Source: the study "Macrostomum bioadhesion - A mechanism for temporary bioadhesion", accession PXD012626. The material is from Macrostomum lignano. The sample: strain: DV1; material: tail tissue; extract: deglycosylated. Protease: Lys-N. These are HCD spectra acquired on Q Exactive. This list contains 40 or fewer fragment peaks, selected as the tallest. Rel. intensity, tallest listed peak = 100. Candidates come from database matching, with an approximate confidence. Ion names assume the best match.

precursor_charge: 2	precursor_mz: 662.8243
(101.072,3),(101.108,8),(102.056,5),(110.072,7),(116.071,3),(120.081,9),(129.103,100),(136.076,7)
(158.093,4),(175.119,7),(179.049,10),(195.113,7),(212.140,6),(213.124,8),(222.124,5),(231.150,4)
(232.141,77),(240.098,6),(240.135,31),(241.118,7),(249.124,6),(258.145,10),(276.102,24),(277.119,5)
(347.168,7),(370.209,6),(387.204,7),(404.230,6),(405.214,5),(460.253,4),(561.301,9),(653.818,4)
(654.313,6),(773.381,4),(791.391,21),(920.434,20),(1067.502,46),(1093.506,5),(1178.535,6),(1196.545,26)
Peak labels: 175.119 y1 +R | 232.141 y2 +G | 347.168 y3 +D | 460.253 y4 +I | 561.301 y5 +T | 791.391 y7 +ET | 920.434 y8 +E | 1067.502 y9 +F | 1196.545 y10 +E | 258.145 b2 +KE | 405.214 b3 +F | 1093.506 b9 | 158.093 y1-NH3 | 773.381 y7-H2O | 1178.535 y10-H2O | 240.135 b2-H2O | 241.118 b2-NH3 | 387.204 b3-H2O | 101.108 a1 | 653.818 p-H2O++ | 654.313 p-NH3++ | 249.124 internal EF-CO | 277.119 internal EF | 102.056 imm. E | 120.081 imm. F
Proposed sequence: KEFEETTIDGR
Match probability: 99%
Modifications: none
Chemical formula: C56H89N15O22
Theoretical neutral mass: 1323.6307 Da
Precursor error: +2.6 ppm
Backbone bonds with an ion: 9 of 10
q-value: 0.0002
Precursor neutral mass: 1323.634 Da